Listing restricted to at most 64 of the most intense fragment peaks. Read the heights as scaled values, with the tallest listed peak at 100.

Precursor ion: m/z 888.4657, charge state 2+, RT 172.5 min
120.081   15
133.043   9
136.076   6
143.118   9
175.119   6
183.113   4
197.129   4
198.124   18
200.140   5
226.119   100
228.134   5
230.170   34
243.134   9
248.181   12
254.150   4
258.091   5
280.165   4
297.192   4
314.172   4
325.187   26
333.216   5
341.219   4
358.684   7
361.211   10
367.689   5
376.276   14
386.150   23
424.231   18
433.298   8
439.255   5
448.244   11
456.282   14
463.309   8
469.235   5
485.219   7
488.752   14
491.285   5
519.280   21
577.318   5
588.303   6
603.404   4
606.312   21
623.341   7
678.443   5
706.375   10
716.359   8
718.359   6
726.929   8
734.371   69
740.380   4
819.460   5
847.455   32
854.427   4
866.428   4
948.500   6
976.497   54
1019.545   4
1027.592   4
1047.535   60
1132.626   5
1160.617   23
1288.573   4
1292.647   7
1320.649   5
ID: (tmt)-MSASQLEALC(cam)PQVI, firm, 99%
Modifications: a TMT 6/10/11-plex tag on the N-terminus and carbamidomethylation on C10 | Theoretical neutral mass: 1774.9160 Da | Precursor error: +0.5 ppm | Explained intensity: 76% | Protein: Catenin alpha-1 (CTNNA1, P35221) | Termini: one end was not made by the enzyme
Marked peaks:
ion	m/z
y4	456.282
b1	361.211
b2	448.244
b3	519.280
b4	606.312
b5	734.371
b6	847.455
b7	976.497
b8	1047.535
b9	1160.617
b10	1320.649
y3-H2O	341.219
y4-NH3	439.255
b4-H2O	588.303
b5-H2O	716.359
a1	333.216
a3	491.285
a5	706.375
a6	819.460
a7	948.500
a8	1019.545
a9	1132.626
a10	1292.647
int(PQ-CO)	198.124
int(QV-CO)	200.140
int(PQ)	226.119
int(QV)	228.134
int(LE)	243.134
int(C(cam)P)	258.091
int(LEA)	314.172
int(PQV)	325.187
int(C(cam)PQ)	386.150
int(C(cam)PQV)	485.219
imm. C(cam)	133.043
whole tag	230.170

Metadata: The sample originates from Homo sapiens. Sample details: material: lung tissue; clinical group: never-smoker lung adenocarcinoma without EGFR or ALK alteration; extract: tryptic peptides, high-pH reversed-phase fraction, global proteome; fraction: 19. Peptides were generated by digestion with trypsin. Fragment spectra were generated by HCD and measured on Q Exactive.